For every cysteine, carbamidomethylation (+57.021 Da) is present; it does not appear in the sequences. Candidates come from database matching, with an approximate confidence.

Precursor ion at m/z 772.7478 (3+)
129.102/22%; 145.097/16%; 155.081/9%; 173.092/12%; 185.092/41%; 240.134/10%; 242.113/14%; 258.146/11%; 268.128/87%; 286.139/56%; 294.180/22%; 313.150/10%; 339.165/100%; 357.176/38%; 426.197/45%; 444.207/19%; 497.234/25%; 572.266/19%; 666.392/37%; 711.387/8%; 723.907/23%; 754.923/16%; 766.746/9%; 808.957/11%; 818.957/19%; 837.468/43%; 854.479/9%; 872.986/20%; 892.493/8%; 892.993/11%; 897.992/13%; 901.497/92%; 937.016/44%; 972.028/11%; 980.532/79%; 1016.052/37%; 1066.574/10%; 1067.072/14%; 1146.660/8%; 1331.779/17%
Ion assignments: 294.180: y2 +KF | 1146.660: y10 | 1331.779: y12 +GK | 666.392: y12^2 | 723.907: y13^2 +D | 808.957: y15^2 +GI | 837.468: y16^2 +G | 872.986: y17^2 +A | 901.497: y18^2 +G | 937.016: y19^2 +A | 980.532: y20^2 +S | 1016.052: y21^2 +A | 1066.574: y22^2 +T | 711.387: y22^3 | 185.092: b2 +[+42.0106]-AA | 286.139: b3 +T | 357.176: b4 +A | 444.207: b5 +S | 572.266: b7 +AG | 892.493: y18-H2O^2 | 972.028: y20-NH3^2 | 268.128: b3-H2O | 339.165: b4-H2O | 426.197: b5-H2O | 497.234: b6-H2O | 1067.072: b23-H2O^2 | 258.146: a3 | 766.746: precursor-H2O^3 | 145.097: internal AT-CO | 155.081: internal AT-H2O | 173.092: internal AT | 892.993: y18-H2O^2 13C
Match: [+42.0106]-AATASAGAGGIDGKPRTSPKSVKF
Conf.: near certain
Chemical formula: C100H166N30O33 | Calculated monoisotopic mass: 2315.2234 Da | Error: -0.8 ppm | Explained intensity: 90% | Cleavages seen: 12 of 23 | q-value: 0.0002 | Residues whose order the peaks leave open: A1-A2, G10-I11, G13-K14, P15-V22, K23-F24

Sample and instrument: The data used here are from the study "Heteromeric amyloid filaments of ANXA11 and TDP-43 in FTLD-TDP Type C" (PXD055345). Sample: Homo sapiens. Recorded for this sample: material: prefrontal cortex, sarkosyl-insoluble filament extract; clinical group: FTLD-TDP type C; extract: sarkosyl-insoluble, chymotrypsin digest; fraction: 1. The protease used was chymotrypsin. The mass spectrometer used was Q Exactive Plus, with HCD as the fragmentation method.